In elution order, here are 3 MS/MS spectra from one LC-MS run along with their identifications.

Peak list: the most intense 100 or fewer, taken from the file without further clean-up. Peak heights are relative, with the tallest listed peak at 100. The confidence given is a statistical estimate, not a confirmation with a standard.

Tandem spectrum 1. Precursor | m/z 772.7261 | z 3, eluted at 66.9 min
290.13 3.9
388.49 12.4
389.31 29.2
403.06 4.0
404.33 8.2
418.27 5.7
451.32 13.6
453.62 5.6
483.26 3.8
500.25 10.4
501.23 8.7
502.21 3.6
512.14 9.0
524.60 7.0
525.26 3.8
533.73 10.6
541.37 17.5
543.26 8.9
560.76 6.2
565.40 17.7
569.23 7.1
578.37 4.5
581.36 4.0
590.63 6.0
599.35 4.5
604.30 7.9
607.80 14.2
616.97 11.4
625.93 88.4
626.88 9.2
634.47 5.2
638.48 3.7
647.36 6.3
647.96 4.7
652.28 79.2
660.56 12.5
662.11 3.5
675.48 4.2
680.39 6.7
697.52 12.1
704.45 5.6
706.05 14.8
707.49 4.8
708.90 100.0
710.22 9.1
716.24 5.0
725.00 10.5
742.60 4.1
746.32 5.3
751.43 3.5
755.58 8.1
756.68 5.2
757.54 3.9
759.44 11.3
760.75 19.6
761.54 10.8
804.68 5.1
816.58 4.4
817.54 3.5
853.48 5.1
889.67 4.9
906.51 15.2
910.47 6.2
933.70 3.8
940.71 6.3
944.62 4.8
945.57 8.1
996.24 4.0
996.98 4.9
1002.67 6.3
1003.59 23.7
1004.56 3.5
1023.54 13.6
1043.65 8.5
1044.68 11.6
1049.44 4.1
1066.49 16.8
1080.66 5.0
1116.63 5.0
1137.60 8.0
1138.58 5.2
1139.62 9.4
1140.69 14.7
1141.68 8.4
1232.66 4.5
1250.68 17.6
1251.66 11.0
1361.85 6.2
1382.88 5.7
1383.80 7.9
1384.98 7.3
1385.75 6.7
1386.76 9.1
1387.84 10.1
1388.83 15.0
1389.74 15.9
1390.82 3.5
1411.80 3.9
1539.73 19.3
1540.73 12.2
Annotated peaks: {"451.32": "y1 +K[+304.2071]", "565.40": "y2 +N", "680.39": "y3 +N[+0.9840]", "389.31": "y4++ +P", "906.51": "y5 +E", "1066.49": "y6 +C[+57.0215]", "533.73": "y6++", "647.36": "y8++ +NL", "418.27": "b1 +[+304.2071]-L", "578.37": "b2 +C[+57.0215]", "853.48": "b5 +MGS", "910.47": "b6 +G", "1023.54": "b7 +L", "512.14": "b7++", "1137.60": "b8 +N", "1250.68": "b9 +L", "625.93": "b9++", "706.05": "b10++ +C[+57.0215]", "1539.73": "b11 +E", "759.44": "y4-H2O", "1389.74": "y9-NH3", "1232.66": "b9-H2O", "616.97": "b9-H2O++", "1138.58": "b8 isotope", "1251.66": "b9 isotope", "1390.82": "y9-NH3 isotope", "1540.73": "b11 isotope"}
Candidate sequences:
  [+304.2071]-LC[+57.0215]MGSGLNLC[+57.0215]EPN[+0.9840]NK[+304.2071] [good, 90%]
  [+304.2071]-LC[+57.0215]MGSGLNLC[+57.0215]EPNN[+0.9840]K[+304.2071] [speculative, 5%]
The site of the modification is ambiguous.
Calculated monoisotopic mass: 2315.1569 Da | Backbone bonds with an ion: 12 of 14 | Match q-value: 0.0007

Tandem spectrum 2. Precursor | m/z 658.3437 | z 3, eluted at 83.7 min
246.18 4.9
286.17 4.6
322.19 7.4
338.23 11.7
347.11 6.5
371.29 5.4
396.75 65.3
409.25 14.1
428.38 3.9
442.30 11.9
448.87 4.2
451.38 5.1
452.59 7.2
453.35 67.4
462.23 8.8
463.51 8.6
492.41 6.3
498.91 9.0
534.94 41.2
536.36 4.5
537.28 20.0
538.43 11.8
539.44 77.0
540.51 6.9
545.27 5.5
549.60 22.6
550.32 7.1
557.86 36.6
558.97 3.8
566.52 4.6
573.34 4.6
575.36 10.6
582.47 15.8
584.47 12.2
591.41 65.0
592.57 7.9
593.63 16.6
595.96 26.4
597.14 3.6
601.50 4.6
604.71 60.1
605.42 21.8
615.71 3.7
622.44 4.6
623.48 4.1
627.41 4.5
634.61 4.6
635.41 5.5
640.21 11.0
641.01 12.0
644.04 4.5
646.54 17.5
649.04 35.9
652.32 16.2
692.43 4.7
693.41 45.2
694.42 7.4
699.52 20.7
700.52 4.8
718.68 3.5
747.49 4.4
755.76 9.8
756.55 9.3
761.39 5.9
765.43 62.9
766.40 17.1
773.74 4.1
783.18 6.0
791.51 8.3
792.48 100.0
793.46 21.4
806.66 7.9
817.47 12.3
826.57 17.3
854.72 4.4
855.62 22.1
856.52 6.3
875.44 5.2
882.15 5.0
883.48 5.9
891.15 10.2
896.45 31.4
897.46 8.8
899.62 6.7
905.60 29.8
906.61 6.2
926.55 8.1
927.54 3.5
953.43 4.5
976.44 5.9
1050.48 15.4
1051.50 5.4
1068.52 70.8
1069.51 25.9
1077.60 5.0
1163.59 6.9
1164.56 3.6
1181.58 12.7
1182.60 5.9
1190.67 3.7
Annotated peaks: {"322.19": "y2 +FR", "409.25": "y3 +S", "537.28": "y4 +Q", "652.32": "y5 +D", "765.43": "y6 +L", "896.45": "y7 +M", "448.87": "y7++", "953.43": "y8 +G", "1068.52": "y9 +N[+0.9840]", "534.94": "y9++", "1181.58": "y10 +L", "591.41": "y10++", "641.01": "y11++ +V", "622.44": "b3 +[+304.2071]-MVS", "693.41": "b4 +A", "792.48": "b5 +V", "396.75": "b5++", "905.60": "b6 +L", "453.35": "b6++", "1077.60": "b8 +N[+0.9840]G", "539.44": "b8++", "604.71": "b9++ +M", "826.57": "b13++", "747.49": "y6-H2O", "1050.48": "y9-H2O", "1163.59": "y10-H2O", "582.47": "y10-H2O++", "1190.67": "b9-H2O", "595.96": "b9-H2O++", "817.47": "b13-H2O++", "891.15": "b14-H2O++", "694.42": "b4 isotope", "766.40": "y6 isotope", "793.46": "b5 isotope", "897.46": "y7 isotope", "906.61": "b6 isotope", "1069.51": "y9 isotope", "1182.60": "y10 isotope"}
Candidate sequences:
  [+304.2071]-MVSAVLN[+0.9840]GMLDQSFR [firm, 99%]
Calculated monoisotopic mass: 1972.0083 Da | Backbone bonds with an ion: 11 of 14 | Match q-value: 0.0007

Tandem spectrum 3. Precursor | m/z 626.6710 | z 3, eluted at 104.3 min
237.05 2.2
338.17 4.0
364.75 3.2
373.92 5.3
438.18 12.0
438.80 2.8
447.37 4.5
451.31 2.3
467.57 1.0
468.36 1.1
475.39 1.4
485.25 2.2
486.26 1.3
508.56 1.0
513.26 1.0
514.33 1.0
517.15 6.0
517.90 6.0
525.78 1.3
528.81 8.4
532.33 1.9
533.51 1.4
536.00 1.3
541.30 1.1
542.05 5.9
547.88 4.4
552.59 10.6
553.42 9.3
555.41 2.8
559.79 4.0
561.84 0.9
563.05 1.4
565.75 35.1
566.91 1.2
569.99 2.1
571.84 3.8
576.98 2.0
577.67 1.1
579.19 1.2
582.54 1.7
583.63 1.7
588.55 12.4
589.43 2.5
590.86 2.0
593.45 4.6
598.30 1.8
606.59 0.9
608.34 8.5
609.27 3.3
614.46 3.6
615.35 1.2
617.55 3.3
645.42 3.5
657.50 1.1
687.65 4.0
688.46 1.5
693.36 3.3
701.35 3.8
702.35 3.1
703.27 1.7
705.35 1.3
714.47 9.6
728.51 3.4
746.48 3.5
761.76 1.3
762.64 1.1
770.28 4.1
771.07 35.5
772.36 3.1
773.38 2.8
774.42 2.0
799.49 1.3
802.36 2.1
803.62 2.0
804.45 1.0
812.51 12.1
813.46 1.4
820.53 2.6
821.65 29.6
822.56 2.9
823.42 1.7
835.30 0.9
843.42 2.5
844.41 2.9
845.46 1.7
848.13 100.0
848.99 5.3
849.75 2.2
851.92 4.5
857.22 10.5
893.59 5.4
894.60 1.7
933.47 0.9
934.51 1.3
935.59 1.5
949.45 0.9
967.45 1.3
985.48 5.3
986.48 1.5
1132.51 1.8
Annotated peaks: {"237.05": "y2 +AF", "338.17": "y3 +T", "451.31": "y4 +I", "693.36": "y6 +NQ", "985.48": "y8 +YE", "645.42": "b3 +[+304.2071]-LNI", "746.48": "b4 +T", "893.59": "b5 +F", "528.81": "b6++ +Y", "593.45": "b7++ +E", "714.47": "b9++ +NQ", "771.07": "b10++ +I", "821.65": "b11++ +T", "857.22": "b12++ +A", "608.34": "y10-H2O++", "728.51": "b4-H2O", "812.51": "b11-H2O++", "848.13": "b12-H2O++", "894.60": "b5 isotope", "986.48": "y8 isotope"}
Candidate sequences:
  [+304.2071]-LNITFYENQITAF [good, 90%]
Calculated monoisotopic mass: 1876.9896 Da | Backbone bonds with an ion: 9 of 12 | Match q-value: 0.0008 | Specificity: one end was not made by the enzyme

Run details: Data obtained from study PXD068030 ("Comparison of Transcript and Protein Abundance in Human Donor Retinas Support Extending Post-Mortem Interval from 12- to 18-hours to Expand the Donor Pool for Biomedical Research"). The biological material was derived from Homo sapiens. Recorded for this sample: material: retina (macular punch inferior to fovea); mixed in multiplex: post-mortem interval 12 h and 18 h, 7 donors; fraction: high pH fraction 29% acetonitrile. Digestion of the proteins employed trypsin. Mass spectrometer: Orbitrap Eclipse. Fragmentation method: CID. The fragment scans are low resolution (about ±0.5 m/z).